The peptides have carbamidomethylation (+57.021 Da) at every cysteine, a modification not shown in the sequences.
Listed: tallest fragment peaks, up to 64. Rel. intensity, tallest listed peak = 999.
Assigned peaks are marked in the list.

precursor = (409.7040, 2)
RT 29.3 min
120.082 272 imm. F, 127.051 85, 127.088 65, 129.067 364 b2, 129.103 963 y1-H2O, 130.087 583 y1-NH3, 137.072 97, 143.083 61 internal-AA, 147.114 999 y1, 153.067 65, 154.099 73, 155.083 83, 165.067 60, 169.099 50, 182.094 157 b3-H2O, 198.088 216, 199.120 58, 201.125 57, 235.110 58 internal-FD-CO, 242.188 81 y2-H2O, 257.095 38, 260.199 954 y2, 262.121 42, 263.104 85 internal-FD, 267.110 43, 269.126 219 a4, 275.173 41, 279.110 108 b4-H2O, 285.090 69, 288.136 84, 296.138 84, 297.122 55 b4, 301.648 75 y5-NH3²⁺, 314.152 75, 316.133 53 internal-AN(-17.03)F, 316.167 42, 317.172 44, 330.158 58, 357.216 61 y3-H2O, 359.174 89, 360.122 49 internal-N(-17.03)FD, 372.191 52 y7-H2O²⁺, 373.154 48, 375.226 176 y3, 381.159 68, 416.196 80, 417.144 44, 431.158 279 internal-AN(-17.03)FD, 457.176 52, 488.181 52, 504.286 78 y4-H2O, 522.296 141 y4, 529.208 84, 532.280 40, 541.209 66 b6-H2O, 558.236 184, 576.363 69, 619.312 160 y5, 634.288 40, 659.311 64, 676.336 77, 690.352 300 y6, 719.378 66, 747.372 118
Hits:
1. GAAN(-17.03)FDIK 0.75
2. anything else 0.25

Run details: Digest: trypsin. Fragmentation: HCD; instrument: Orbitrap Exploris 480.